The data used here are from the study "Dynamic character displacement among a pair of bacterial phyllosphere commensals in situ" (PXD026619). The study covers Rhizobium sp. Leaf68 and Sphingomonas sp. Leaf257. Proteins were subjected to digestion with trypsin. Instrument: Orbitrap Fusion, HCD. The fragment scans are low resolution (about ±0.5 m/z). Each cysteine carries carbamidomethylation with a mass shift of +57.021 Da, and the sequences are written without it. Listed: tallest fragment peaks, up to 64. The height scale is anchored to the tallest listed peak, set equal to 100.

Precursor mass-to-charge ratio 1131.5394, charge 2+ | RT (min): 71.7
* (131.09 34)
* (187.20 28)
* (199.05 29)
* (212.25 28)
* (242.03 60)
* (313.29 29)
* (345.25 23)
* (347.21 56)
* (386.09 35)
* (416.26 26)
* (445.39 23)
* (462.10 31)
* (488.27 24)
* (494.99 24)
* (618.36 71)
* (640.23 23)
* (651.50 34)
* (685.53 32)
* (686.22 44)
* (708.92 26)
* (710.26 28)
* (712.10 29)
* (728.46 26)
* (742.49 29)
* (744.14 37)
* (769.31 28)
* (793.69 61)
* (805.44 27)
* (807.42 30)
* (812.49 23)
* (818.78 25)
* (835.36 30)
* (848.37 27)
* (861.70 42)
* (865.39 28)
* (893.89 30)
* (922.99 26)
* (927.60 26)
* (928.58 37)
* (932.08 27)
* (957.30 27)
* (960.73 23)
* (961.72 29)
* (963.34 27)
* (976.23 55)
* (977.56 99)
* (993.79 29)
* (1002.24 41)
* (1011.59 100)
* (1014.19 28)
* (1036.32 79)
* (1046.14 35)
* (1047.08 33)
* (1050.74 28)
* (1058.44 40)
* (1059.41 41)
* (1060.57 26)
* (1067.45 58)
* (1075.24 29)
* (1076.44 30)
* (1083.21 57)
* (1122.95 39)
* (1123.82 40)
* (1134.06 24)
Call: IQASGGLSDNDIDQMVRDAEK [99%]
Modified residues: none; Formula: C91H152N28O37S; Theoretical neutral mass: 2261.0594 Da; Share of listed intensity explained: 19%; Backbone bonds with an ion: 10 of 20; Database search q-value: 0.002; Source protein: Chaperone protein DnaK (dnaK, A0A7Y7QSV5); Protein positions: 496-516
Identified fragments: y5 = 618.36 | b2 = 242.03 | y3 = 347.21 | y8 = 976.23 | b11 = 1058.44 | y4 = 462.10 | b3 = 313.29 | y20^2 = 1075.24 | y7 = 848.37 | y17^2 = 932.08 | b9-NH3 = 812.49